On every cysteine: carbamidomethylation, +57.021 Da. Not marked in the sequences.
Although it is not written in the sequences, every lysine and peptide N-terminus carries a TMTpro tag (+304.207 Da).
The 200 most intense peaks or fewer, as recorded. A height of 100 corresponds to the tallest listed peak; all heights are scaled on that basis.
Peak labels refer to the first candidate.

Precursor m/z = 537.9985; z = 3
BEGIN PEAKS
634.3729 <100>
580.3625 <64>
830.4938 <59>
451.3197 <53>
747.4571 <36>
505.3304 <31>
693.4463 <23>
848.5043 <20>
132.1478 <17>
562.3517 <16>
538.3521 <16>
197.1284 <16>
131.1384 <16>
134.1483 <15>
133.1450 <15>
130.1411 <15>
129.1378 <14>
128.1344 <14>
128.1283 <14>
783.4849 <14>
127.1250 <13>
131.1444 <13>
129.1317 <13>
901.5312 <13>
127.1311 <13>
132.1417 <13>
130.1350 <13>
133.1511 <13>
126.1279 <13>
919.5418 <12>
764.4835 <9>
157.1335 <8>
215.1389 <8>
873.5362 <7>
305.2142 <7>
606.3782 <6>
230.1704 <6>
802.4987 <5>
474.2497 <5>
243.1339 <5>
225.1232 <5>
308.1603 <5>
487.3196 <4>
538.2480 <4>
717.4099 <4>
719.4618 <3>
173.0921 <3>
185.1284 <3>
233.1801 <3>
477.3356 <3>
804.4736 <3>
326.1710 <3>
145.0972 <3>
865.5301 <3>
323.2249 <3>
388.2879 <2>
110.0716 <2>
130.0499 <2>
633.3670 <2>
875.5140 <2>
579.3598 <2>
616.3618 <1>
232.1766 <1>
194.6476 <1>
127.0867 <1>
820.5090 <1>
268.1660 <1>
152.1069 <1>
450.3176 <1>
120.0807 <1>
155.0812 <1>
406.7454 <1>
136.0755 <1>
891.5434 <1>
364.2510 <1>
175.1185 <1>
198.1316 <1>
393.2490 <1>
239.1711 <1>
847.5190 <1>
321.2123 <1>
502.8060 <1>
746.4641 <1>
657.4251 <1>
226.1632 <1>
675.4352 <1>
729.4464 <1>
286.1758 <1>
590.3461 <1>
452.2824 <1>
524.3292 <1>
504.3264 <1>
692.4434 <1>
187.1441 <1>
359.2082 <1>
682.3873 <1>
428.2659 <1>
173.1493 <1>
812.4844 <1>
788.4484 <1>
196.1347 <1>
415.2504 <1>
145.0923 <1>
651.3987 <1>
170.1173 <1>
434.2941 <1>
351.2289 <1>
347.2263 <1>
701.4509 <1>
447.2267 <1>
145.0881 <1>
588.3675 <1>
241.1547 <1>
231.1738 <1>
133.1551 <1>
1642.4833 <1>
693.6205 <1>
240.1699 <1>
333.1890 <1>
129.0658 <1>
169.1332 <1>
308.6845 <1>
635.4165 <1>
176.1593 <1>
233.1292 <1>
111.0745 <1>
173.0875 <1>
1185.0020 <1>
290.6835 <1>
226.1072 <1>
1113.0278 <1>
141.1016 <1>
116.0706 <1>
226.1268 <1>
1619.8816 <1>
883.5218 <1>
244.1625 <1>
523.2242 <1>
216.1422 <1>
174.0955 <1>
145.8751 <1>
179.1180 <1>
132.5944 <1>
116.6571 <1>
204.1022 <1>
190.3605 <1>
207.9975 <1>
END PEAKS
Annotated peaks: {"451.3197": "y1 +K", "226.1632": "y1++", "580.3625": "y2 +E", "290.6835": "y2++", "693.4463": "y3 +L", "347.2263": "y3++", "764.4835": "y4 +A", "865.5301": "y5 +T", "505.3304": "b2 +SI", "634.3729": "b3 +E", "747.4571": "b4 +L", "848.5043": "b5 +T", "919.5418": "b6 +A", "434.2941": "y1-NH3", "562.3517": "y2-H2O", "675.4352": "y3-H2O", "847.5190": "y5-H2O", "487.3196": "b2-H2O", "616.3618": "b3-H2O", "729.4464": "b4-H2O", "830.4938": "b5-H2O", "901.5312": "b6-H2O", "364.2510": "a1", "477.3356": "a2", "606.3782": "a3", "719.4618": "a4", "820.5090": "a5", "891.5434": "a6", "145.0972": "internal TA-CO", "155.0812": "internal TA-H2O", "157.1335": "internal AL-CO", "173.0921": "internal TA", "185.1284": "internal AL", "187.1441": "internal LT-CO", "197.1284": "internal LT-H2O", "215.1389": "internal LT", "225.1232": "internal IE-H2O", "243.1339": "internal IE", "268.1660": "internal LTA-H2O", "286.1758": "internal LTA", "305.2142": "intact tag", "126.1279": "reporter", "127.1250": "reporter", "127.1311": "reporter", "128.1283": "reporter", "128.1344": "reporter", "129.1317": "reporter", "129.1378": "reporter", "130.1350": "reporter", "130.1411": "reporter", "131.1384": "reporter", "131.1444": "reporter", "132.1417": "reporter", "132.1478": "reporter", "133.1450": "reporter", "133.1511": "reporter", "133.1551": "reporter", "134.1483": "reporter", "174.0955": "internal TA 13C", "198.1316": "internal LT-H2O 13C", "216.1422": "internal LT 13C", "226.1268": "internal IE-H2O 13C"}
Top candidate: SIELTALEK (near certain)
Formula: C60[13C]14H128N12[15N]4O22; Calculated mass: 1610.9740 Da; Mass error: -0.2 ppm; Bond coverage: 7 of 8; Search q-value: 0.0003; Protein match: Acylamino-acid-releasing enzyme (APEH, A0A9F2NGE1); Measured neutral mass: 1610.974 Da

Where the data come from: The specimen is from Python bivittatus. Sample details: material: heart ventricle tissue; mixed: pooled feeding timepoints (TMT multiplex). Proteins were proteolysed with trypsin. The instrument used was Q Exactive HF-X. Fragment peaks have been charge-reduced to 1+ wherever their charge could be determined.